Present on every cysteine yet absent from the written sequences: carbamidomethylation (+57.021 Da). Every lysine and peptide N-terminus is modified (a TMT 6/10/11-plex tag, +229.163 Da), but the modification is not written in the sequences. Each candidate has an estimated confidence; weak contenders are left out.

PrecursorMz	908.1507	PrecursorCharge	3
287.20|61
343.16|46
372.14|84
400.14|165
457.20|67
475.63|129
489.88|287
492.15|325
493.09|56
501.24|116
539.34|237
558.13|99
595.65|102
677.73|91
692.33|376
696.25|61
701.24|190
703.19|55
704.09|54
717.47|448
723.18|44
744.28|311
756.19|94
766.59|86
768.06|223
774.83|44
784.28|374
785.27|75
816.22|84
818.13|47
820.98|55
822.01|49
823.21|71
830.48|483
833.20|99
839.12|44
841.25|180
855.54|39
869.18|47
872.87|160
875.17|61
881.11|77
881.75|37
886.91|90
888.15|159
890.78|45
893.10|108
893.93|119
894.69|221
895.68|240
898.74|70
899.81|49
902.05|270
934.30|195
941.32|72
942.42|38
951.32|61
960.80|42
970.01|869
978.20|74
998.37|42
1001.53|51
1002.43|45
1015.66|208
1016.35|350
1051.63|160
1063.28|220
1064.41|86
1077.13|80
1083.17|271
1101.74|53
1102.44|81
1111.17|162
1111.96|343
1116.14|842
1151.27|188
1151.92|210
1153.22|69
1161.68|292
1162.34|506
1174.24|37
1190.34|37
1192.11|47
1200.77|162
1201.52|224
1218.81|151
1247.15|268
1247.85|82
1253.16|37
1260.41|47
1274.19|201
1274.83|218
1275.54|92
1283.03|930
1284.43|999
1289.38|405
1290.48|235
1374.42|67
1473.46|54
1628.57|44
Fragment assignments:
m/z 287.20: b1
m/z 372.14: a2
m/z 400.14: b2
m/z 489.88: b8++
m/z 492.15: y4
m/z 493.09: y4 M+1
m/z 501.24: b3
m/z 539.34: b9++
m/z 558.13: b4
m/z 595.65: b10++
m/z 677.73: b17+++
m/z 692.33: y6
m/z 717.47: b12++
m/z 723.18: y12++
m/z 744.28: b19+++
m/z 768.06: b20+++
m/z 784.28: b6
m/z 785.27: b6 M+1
m/z 830.48: b14++
m/z 841.25: b7
m/z 872.87: y15++
m/z 894.69: b15++
m/z 902.05: prec-H2O+++
m/z 934.30: y8
m/z 941.32: y16++
m/z 951.32: b16++
m/z 970.01: y17++
m/z 978.20: b8
m/z 1016.35: b17++
m/z 1051.63: b18++
m/z 1063.28: y9
m/z 1064.41: y9 M+1
m/z 1083.17: y19++
m/z 1102.44: y20-H2O++
m/z 1111.96: y20++
m/z 1116.14: b19++
m/z 1151.92: b20++
m/z 1162.34: y21++
m/z 1192.11: b21-H2O++
m/z 1201.52: b21++
m/z 1218.81: y22++
m/z 1274.83: b22++
m/z 1289.38: y11
m/z 1290.48: y11 M+1
Top hit: GITGPEGHVLSRPEELEAEAVFR (confidence 99%)
Elemental formula: C117[13C]4H193N32[15N]O38
Calculated mass: 2721.4289 Da
Precursor mass error: +0.5 ppm
Source protein: Dihydropyrimidinase-related protein 3 (Dpysl3, Q62188)
Observed mass: 2721.430 Da
Specificity: one end was not made by the enzyme
Residues the ladder does not order: P5-E6, P13-E14

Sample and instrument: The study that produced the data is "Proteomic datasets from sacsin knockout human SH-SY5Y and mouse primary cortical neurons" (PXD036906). The material is from Mus musculus. Proteolysis: trypsin. Ions fragmented via CID. Low-resolution MS/MS; allow 0.5 m/z on fragment masses.